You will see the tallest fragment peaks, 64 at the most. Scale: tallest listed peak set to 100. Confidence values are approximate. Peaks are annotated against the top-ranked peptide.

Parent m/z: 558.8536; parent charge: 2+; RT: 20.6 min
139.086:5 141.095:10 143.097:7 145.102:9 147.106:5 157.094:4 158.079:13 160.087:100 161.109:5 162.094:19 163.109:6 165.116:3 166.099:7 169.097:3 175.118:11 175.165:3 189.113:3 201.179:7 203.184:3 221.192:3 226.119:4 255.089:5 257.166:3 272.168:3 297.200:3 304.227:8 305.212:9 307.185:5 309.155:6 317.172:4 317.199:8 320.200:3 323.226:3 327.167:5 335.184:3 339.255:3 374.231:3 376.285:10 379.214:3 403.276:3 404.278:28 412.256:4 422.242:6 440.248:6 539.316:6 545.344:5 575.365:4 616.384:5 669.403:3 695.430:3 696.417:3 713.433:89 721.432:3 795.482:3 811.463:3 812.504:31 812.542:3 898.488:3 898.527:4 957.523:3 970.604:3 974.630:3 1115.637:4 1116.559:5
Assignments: 175.118 (y1 +R); 545.344 (y5); 616.384 (y6 +A); 713.433 (y7 +P); 404.278 (b1 +(+304.21)-V); 257.166 (y2-NH3); 695.430 (y7-H2O); 696.417 (y7-NH3); 376.285 (a1); 226.119 (int(PAG)); 327.167 (int(PAGT)); 305.212 (cleaved tag)
Possible identities:
1) (+304.21)-VPAGTLVR [0.95]
Modified residues: an iTRAQ 8-plex tag on the N-terminus | Chemical formula: C43[13C]7H89N14[15N]O13 | Bonds covered: 4 of 7 | Protein: Prostaglandin F2 receptor negative regulator (Ptgfrn, Q9WV91) | Position in protein: 26-33 | Precursor neutral mass: 1115.693 Da

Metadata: The sample was sourced from Mus musculus. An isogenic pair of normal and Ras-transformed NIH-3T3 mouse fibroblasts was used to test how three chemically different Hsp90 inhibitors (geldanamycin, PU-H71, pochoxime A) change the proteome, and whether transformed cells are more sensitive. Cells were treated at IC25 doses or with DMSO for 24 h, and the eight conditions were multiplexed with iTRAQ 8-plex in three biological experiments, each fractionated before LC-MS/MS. Sample conditions: material: cultured fibroblast cells; time: 24 h treatment; medium: DMEM with 10% fetal bovine serum; mixed in run: normal NIH-3T3 and Ras-transformed NIH-3T3 cells treated with vehicle (DMSO), geldanamycin, PU-H71 or pochoxime A. For digestion, trypsin was used. Instrument | TripleTOF 5600.